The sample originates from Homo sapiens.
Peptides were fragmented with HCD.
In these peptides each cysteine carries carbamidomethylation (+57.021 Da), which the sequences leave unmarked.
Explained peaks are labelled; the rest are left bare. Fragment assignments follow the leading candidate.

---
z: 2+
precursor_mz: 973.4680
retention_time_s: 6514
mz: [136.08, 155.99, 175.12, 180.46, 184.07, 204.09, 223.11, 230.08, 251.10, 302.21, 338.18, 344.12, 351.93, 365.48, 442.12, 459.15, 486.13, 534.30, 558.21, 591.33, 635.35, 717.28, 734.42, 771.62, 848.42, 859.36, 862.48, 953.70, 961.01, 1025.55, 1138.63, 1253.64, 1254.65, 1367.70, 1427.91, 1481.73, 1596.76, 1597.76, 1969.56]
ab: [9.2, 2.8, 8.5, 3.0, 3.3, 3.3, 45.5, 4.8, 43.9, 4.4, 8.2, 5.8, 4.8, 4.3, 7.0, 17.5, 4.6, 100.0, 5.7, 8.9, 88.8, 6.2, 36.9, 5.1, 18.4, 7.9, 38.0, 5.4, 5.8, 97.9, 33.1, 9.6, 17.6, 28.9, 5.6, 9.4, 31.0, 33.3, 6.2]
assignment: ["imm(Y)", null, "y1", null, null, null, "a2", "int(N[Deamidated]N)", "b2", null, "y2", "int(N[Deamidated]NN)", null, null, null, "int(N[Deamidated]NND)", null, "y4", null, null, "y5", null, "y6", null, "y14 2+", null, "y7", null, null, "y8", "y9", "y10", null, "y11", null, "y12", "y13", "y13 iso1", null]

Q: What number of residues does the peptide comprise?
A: Its length is 16 residues.

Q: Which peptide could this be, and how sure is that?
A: SYVN[Deamidated]NNDIYQVTPVYR (good, 85%); alternatively SYVNN[Deamidated]NDIYQVTPVYR (speculative, 10%)
The fragments leave the site open.

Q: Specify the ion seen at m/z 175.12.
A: m/z 175.12 corresponds to y1, i.e. the last residue (R), charge 1+.

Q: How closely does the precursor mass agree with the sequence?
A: Error in ppm: -0.2 (calculated m/z 973.4682).